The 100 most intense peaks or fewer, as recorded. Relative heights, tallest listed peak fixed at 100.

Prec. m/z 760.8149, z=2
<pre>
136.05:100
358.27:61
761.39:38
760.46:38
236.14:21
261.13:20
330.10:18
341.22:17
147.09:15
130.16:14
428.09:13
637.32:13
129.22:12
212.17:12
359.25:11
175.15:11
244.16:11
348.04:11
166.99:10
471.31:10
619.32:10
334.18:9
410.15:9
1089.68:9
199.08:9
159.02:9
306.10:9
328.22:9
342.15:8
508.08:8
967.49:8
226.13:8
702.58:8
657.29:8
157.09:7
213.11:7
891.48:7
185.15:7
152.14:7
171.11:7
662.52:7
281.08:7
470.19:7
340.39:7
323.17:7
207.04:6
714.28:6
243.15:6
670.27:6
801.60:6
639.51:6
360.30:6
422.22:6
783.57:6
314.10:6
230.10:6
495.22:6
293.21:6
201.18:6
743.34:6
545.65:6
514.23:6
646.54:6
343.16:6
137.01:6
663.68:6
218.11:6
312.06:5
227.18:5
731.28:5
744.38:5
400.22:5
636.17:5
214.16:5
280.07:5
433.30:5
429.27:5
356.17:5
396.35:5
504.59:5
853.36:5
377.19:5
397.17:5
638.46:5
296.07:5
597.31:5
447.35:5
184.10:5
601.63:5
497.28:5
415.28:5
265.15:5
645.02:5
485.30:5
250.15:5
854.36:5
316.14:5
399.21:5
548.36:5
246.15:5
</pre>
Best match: S[Phospho]PS[Phospho]PTFSWLPNK (confident, 98%)
Elemental formula: C64H95N15O24P2; Precursor mass error: +0.2 ppm; Intensity explained: 23%; Bond coverage: 8 of 11; Protein: Choline-phosphate cytidylyltransferase B (Pcyt1b, Q811Q9); Protein's organism: Mus musculus; Precursor neutral mass: 1519.615 Da; Residues the ladder does not order: S1-P2, P4-T5, F6-S7
Ions assigned: 130.16 is y1-NH3; 147.09 is y1; 159.02 is immonium W; 166.99 is b2-H3PO4; 243.15 is y2-H2O; 244.16 is y2-NH3; 261.13 is y2; 265.15 is b2; 334.18 is b3-H3PO4; 341.22 is y3-NH3; 358.27 is y3; 359.25 is y3 13C; 471.31 is y4; 657.29 is y5; 891.48 is y7; 1089.68 is y9

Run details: Biological source: Mus musculus. Instrument = Orbitrap Fusion Lumos. Fragment masses are of low resolution, good to about 0.5 m/z.